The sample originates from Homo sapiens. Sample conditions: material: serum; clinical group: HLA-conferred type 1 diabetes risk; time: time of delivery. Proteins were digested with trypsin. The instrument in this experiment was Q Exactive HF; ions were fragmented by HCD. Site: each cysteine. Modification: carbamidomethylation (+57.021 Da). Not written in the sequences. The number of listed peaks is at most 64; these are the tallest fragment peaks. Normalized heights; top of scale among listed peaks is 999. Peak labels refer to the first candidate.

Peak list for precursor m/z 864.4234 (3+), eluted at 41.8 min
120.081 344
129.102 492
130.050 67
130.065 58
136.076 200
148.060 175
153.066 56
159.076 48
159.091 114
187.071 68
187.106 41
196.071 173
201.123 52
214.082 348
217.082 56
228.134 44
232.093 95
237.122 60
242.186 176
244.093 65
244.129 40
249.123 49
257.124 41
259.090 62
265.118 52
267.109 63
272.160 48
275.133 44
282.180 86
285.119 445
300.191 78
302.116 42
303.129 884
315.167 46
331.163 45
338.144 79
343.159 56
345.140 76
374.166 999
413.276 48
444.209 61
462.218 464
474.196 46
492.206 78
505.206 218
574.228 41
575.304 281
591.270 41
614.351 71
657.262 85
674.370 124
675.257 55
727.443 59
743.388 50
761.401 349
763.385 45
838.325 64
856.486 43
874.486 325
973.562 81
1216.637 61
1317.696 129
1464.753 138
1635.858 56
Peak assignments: 148.060 = y1, 462.218 = y4, 575.304 = y5, 674.370 = y6, 761.401 = y7, 874.486 = y8, 973.562 = y9, 1216.637 = y11, 1317.696 = y12, 1464.753 = y13, 232.093 = b2, 303.129 = b3, 374.166 = b4, 505.206 = b5, 130.050 = y1-H2O, 259.090 = y2-H2O, 444.209 = y4-H2O, 743.388 = y7-H2O, 214.082 = b2-H2O, 285.119 = b3-H2O, 574.228 = b6-H2O, 275.133 = a3, 159.076 = internal-TG, 187.071 = internal-GE, 187.106 = internal-SV, 201.123 = internal-LS, 217.082 = internal-TD, 228.134 = internal-QV, 237.122 = internal-TY-CO, 242.186 = internal-LK, 244.093 = internal-DQ, 244.129 = internal-TAA, 249.123 = internal-FT, 265.118 = internal-TY, 272.160 = internal-TGI, 282.180 = internal-VLS-H2O, 300.191 = internal-VLS, 315.167 = internal-KGE, 343.159 = internal-DQV, 345.140 = internal-TDQ, 413.276 = internal-LSVL, 492.206 = internal-FTDQ, 120.081 = Imm-F, 136.076 = Imm-Y
Rank 1: [+43.0058]-STAAMSTYTGIFTDQVLSVLKGEE (prob. 90%)
Calculated mass: 2590.2472 Da | Precursor mass error: +0.4 ppm | Matched intensity: 81% | Backbone bonds with an ion: 14 of 23 | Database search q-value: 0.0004 | Taxon: Homo sapiens | Residues the ladder does not order: S1-T2, S6-I11, D14-Q15, K21-E23